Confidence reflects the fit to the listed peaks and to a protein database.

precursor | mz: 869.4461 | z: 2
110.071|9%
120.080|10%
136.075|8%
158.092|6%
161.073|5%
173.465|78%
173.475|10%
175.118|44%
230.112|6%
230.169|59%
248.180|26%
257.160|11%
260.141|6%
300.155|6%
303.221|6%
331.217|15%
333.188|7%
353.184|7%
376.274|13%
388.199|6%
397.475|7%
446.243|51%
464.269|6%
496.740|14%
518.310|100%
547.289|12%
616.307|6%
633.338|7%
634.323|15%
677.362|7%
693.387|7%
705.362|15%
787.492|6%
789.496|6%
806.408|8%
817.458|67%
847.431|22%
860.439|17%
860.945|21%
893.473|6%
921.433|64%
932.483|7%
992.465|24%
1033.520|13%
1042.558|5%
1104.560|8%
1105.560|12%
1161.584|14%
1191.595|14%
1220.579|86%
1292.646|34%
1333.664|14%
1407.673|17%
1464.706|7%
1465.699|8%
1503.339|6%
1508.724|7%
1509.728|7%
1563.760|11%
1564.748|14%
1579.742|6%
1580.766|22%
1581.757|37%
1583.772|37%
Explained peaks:
- 175.12: y_1
- 518.31: y_4
- 633.34: y_5
- 817.46: y_7
- 932.48: y_8
- 1033.52: y_9
- 1104.56: y_10
- 1191.60: y_11
- 1292.65: y_12
- 1407.67: y_13
- 331.22: b_1
- 446.24: b_2
- 547.29: b_3
- 634.32: b_4
- 705.36: b_5
- 806.41: b_6
- 921.43: b_7
- 992.47: b_8
- 1105.56: b_9
- 1220.58: b_10
- 1333.66: b_11
- 1464.71: b_12
- 1563.76: b_13
- 158.09: y_1-NH3
- 257.16: y_2-NH3
- 388.20: y_3-NH3
- 616.31: b_4-H2O
- 303.22: a_1
- 677.36: a_5
- 860.44: parent-H2O++
- 300.16: internal DAL
- 230.17: intact tag
- 860.95: parent-H2O++ isotope
- 1465.70: b_12 isotope
Putative IDs:
1. (tmt)-TDTSATDALDLMVR, 0.99
PTMs: a TMT 6/10/11-plex tag on the N-terminus
Calculated monoisotopic mass: 1736.8818 Da
Intensity explained: 66%
Backbone bonds with an ion: 13 of 13
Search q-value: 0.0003
Protein: Putative 40S ribosomal protein (CTHT_0018890, G0S2Y0)
Stretches of unproven order: none

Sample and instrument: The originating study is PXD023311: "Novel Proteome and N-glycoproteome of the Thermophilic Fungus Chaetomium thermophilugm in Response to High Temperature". The sample derives from Thermochaetoides thermophila. The sample: strain: CGMCC 3.17990; material: mycelium; medium: CCM medium; time: 3 days growth; temperature: 30, 50 and 55 °C mixed in one TMT set; fraction: 11. Proteolysis was carried out with trypsin. These are HCD spectra acquired on Q Exactive Plus.